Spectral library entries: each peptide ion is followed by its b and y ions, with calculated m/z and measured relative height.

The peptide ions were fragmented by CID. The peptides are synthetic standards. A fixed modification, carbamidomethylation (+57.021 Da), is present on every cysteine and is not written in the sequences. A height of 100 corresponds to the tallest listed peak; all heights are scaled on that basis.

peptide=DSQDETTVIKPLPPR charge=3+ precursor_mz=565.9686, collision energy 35
  175.12[4.0] y1
  185.12[3.0] y3(2+)
  203.07[4.0] b2
  290.18[9.0] y5(2+)
  331.12[3.0] b3
  354.23[17.0] y6(2+)
  369.22[8.0] y3
  410.77[9.0] y7(2+)
  446.15[4.0] b4
  460.31[5.0] y8(2+)
  482.31[3.0] y4
  510.83[9.0] y9(2+)
  559.27[1.0] b10(2+)
  561.36[5.0] y10(2+)
  575.19[4.0] b5
  579.36[35.0] y5
  607.80[1.0] b11(2+)
  625.88[26.0] y11(2+)
  664.34[2.0] b12(2+)
  676.24[2.0] b6
  683.39[100.0] y12(2+)
  707.46[2.0] y6
  747.42[43.0] y13(2+)
  761.39[1.0] b14(2+)
  777.29[7.0] b7
  876.36[2.0] b8
  989.44[8.0] b9

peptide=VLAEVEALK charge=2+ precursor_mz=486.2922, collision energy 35
  213.16[26.0] b2
  284.20[4.0] b3
  331.23[2.0] y3
  380.22[1.0] y7(2+)
  413.24[4.0] b4
  436.76[2.0] y8(2+)
  460.28[3.0] y4
  512.31[2.0] b5
  559.34[6.0] y5
  641.35[1.0] b6
  688.39[11.0] y6
  759.42[100.0] y7
  825.47[2.0] b8
  872.51[4.0] y8

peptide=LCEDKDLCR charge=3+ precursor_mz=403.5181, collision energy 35
  175.12[2.0] y1
  274.12[19.0] b2
  282.13[2.0] y4(2+)
  323.65[1.0] b5(2+)
  335.15[9.0] y2
  346.18[9.0] y5(2+)
  381.16[7.0] b6(2+)
  437.70[2.0] b7(2+)
  448.23[9.0] y3
  468.22[78.0] y7(2+)
  518.19[2.0] b4
  548.23[100.0] y8(2+)
  563.26[11.0] y4
  646.29[1.0] b5
  761.31[1.0] b6

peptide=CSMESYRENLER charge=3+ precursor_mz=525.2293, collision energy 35
  175.12[3.0] y1
  248.07[6.0] b2
  379.11[4.0] b3
  408.72[6.0] y6(2+)
  417.25[2.0] y3
  457.68[2.0] b7(2+)
  490.25[14.0] y7(2+)
  508.15[8.0] b4
  531.29[1.0] y4
  533.77[21.0] y8(2+)
  579.22[2.0] b9(2+)
  598.29[31.0] y9(2+)
  660.33[2.0] y5
  663.81[100.0] y10(2+)
  707.33[28.0] y11(2+)

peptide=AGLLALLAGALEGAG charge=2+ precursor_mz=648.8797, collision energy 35
  204.10[5.1] y3
  242.15[2.6] b3
  333.14[10.3] y4
  355.23[7.7] b4
  426.27[18.0] b5
  446.22[18.0] y5
  517.26[12.8] y6
  539.36[84.7] b6
  574.28[87.2] y7
  723.48[100.0] b8
  758.40[79.5] y9
  780.50[12.8] b9
  851.53[30.8] b10
  871.49[28.2] y10
  942.53[12.8] y11
  964.62[18.0] b11
  1055.61[5.1] y12
  1093.66[25.6] b12
  1150.68[28.2] b13

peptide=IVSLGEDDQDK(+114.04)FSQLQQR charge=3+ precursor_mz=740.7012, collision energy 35
  213.16[3.0] b2
  300.19[3.0] b3
  303.18[4.0] y2
  380.21[1.0] y6(2+)
  413.28[3.0] b4
  431.24[11.0] y3
  453.74[1.0] y7(2+)
  470.30[2.0] b5
  544.32[11.0] y4
  574.81[4.0] y8(2+)
  599.34[2.0] b6
  632.33[3.0] y9(2+)
  657.81[3.0] b11(2+)
  672.38[7.0] y5
  696.35[4.0] y10(2+)
  714.37[3.0] b7
  731.35[2.0] b12(2+)
  753.87[5.0] y11(2+)
  759.41[16.0] y6
  774.86[1.0] b13(2+)
  811.38[14.0] y12(2+)
  829.39[2.0] b8
  838.89[3.0] b14(2+)
  875.90[7.0] y13(2+)
  895.43[11.0] b15(2+)
  904.41[55.0] y14(2+)
  906.48[9.0] y7
  957.45[1.0] b9
  959.46[5.0] b16(2+)
  960.96[29.0] y15(2+)
  1004.47[100.0] y16(2+)
  1023.49[3.0] b17(2+)
  1054.01[5.0] y17(2+)
  1072.48[2.0] b10
  1148.62[1.0] y8

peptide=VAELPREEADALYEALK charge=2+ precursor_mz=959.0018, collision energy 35
  300.16[4.0] b3
  331.23[9.0] y3
  413.24[4.0] b4
  460.28[11.0] y4
  497.27[2.0] y9(2+)
  498.26[1.0] b9(2+)
  510.29[1.0] b5
  555.77[5.0] b10(2+)
  591.29[18.0] b11(2+)
  623.34[25.0] y5
  626.31[2.0] y11(2+)
  647.84[15.0] b12(2+)
  666.39[5.0] b6
  704.36[2.0] y12(2+)
  729.37[15.0] b13(2+)
  736.42[11.0] y6
  752.89[16.0] y13(2+)
  793.89[15.0] b14(2+)
  795.44[8.0] b7
  807.46[72.0] y7
  809.43[91.0] y14(2+)
  829.41[16.0] b15(2+)
  873.95[12.0] y15(2+)
  885.95[3.0] b16(2+)
  909.47[5.0] y16(2+)
  922.49[8.0] y8
  924.48[17.0] b8
  993.53[12.0] y9
  995.52[15.0] b9
  1110.54[100.0] b10
  1122.57[3.0] y10
  1181.58[34.0] b11
  1251.61[5.0] y11
  1294.66[72.0] b12
  1407.71[1.0] y12
  1457.73[31.0] b13
  1504.76[7.0] y13
  1586.77[39.0] b14
  1617.85[1.0] y14
  1657.81[35.0] b15
  1770.89[23.0] b16

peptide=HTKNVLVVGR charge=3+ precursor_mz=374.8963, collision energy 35
  175.12[4.0] y1
  215.64[3.0] y4(2+)
  232.14[13.0] y2
  239.11[3.0] b2
  272.18[4.0] y5(2+)
  290.66[12.0] b5(2+)
  331.21[54.0] y3
  347.21[50.0] b6(2+)
  367.21[4.0] b3
  396.74[20.0] b7(2+)
  430.28[100.0] y4
  442.79[2.0] y8(2+)
  446.27[5.0] b8(2+)
  474.78[1.0] b9(2+)
  481.25[3.0] b4
  493.31[8.0] y9(2+)
  543.36[19.0] y5
  580.32[7.0] b5
  642.43[1.0] y6
  693.40[2.0] b6

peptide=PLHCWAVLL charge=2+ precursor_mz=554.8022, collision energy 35
  245.19[25.0] y2
  344.25[2.0] y3
  347.66[1.0] b5(2+)
  348.20[2.0] b3
  383.18[6.0] b6(2+)
  432.71[48.0] b7(2+)
  489.25[100.0] b8(2+)
  508.23[2.0] b4
  694.31[5.0] b5
  765.35[14.0] b6
  864.42[74.0] b7
  977.50[10.0] b8

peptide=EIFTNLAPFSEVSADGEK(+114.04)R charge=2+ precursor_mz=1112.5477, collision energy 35
  417.26[5.0] y2
  603.32[18.0] y4
  605.29[1.0] b5
  718.38[12.0] b6
  753.86[9.0] y13(2+)
  789.41[13.0] b7
  810.40[1.0] y14(2+)
  867.43[2.0] y15(2+)
  876.42[18.0] y7
  917.95[2.0] y16(2+)
  975.49[7.0] y8
  991.48[7.0] y17(2+)
  1033.54[1.0] b9
  1048.03[1.0] y18(2+)
  1191.56[7.0] y10
  1338.63[2.0] y11
  1348.68[2.0] b12
  1435.71[100.0] b13
  1506.75[29.0] b14
  1619.80[4.0] y14
  1621.77[3.0] b15
  1733.85[2.0] y15

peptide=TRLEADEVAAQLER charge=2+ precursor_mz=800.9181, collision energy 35
  258.16[4.0] b2
  304.16[2.0] y2
  371.24[5.0] b3
  408.20[1.0] b7(2+)
  417.25[4.0] y3
  458.25[2.0] y8(2+)
  493.25[2.0] b9(2+)
  500.28[18.0] b4
  515.76[3.0] y9(2+)
  528.77[1.0] b10(2+)
  545.30[5.0] y4
  571.32[6.0] b5
  592.80[1.0] b11(2+)
  615.80[2.0] y11(2+)
  616.34[14.0] y5
  649.34[2.0] b12(2+)
  672.34[4.0] y12(2+)
  686.35[93.0] b6
  687.38[39.0] y6
  750.39[4.0] y13(2+)
  786.45[24.0] y7
  815.39[12.0] b7
  914.46[12.0] b8
  915.49[100.0] y8
  985.49[18.0] b9
  1030.52[15.0] y9
  1056.53[11.0] b10
  1101.55[39.0] y10
  1184.59[13.0] b11
  1230.60[13.0] y11
  1297.67[6.0] b12
  1343.68[19.0] y12
  1426.72[25.0] b13

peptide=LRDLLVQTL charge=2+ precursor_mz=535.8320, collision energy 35
  233.15[37.3] y2
  270.19[3.9] b2
  361.21[39.2] y3
  419.76[7.8] b7(2+)
  460.28[13.7] y4
  470.28[98.0] b8(2+)
  498.30[7.8] b4
  573.36[3.9] y5
  611.39[39.2] b5
  710.46[100.0] b6
  801.47[2.0] y7
  838.51[78.4] b7
  939.56[7.8] b8

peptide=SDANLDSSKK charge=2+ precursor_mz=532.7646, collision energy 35
  203.07[10.0] b2
  274.10[8.0] b3
  275.21[2.0] y2
  362.24[2.0] y3
  388.15[7.0] b4
  396.22[5.0] y7(2+)
  431.74[100.0] y8(2+)
  449.27[24.0] y4
  459.71[1.0] b9(2+)
  489.25[11.0] y9(2+)
  501.23[18.0] b5
  564.30[34.0] y5
  616.26[9.0] b6
  677.38[23.0] y6
  703.29[1.0] b7
  790.32[2.0] b8
  791.43[21.0] y7
  862.46[14.0] y8
  918.42[3.0] b9